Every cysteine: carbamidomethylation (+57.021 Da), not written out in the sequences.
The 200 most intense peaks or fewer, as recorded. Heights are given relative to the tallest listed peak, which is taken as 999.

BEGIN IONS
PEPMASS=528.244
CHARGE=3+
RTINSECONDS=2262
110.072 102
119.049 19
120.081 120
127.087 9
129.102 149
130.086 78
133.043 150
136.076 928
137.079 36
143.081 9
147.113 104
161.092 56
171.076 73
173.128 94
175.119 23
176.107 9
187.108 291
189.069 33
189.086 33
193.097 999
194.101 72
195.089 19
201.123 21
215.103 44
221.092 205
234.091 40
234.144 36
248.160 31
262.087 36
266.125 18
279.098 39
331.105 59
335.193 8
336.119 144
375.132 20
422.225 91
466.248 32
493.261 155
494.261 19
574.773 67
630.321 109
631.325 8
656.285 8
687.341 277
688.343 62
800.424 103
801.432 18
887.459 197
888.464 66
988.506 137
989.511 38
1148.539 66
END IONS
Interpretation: GYDVCTSLGHASSTK (confidence 99%)
Modifications: only the fixed ones; Elemental formula: C65H103N19O25S; Calculated mass: 1581.7093 Da; Share of listed intensity explained: 94%; Backbone bonds with an ion: 13 of 14; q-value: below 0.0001; Observed mass: 1581.710 Da
Ion assignments:
mz,ion
110.072,immonium H
129.102,y1-H2O
130.086,y1-NH3
133.043,immonium C(cam)
136.076,immonium Y
137.079,immonium Y+i
147.113,y1
161.092,int TS-CO
171.076,int TS-H2O
173.128,int SL-CO
187.108,int DV-CO
189.086,int TS
193.097,a2
194.101,a2+i
195.089,int GH
201.123,int SL
215.103,int DV
221.092,b2
234.091,int CT-CO
248.160,y2
262.087,int CT
266.125,int GHA
279.098,int YD
335.193,y3
336.119,b3
375.132,int DVC
422.225,y4
493.261,y5
494.261,y5+i
574.773,y11(2+)
630.321,y6
631.325,y6+i
687.341,y7
688.343,y7+i
800.424,y8
801.432,y8+i
887.459,y9
888.464,y9+i
988.506,y10
989.511,y10+i
1148.539,y11

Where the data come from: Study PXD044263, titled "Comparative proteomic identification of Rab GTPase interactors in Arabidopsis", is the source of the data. Taxon: Arabidopsis thaliana. The sample: strain: Col-0; material: roots; treatment: naphthyl acetic acid; dose: 5 µM; time: 3 days after treatment (17 days growth); medium: 0.3x Murashige and Skoog, 1% sucrose, liquid; extract: anti-GFP co-immunoprecipitation of crosslinked microsomes. The proteins had been digested by trypsin. Data were collected on Q Exactive.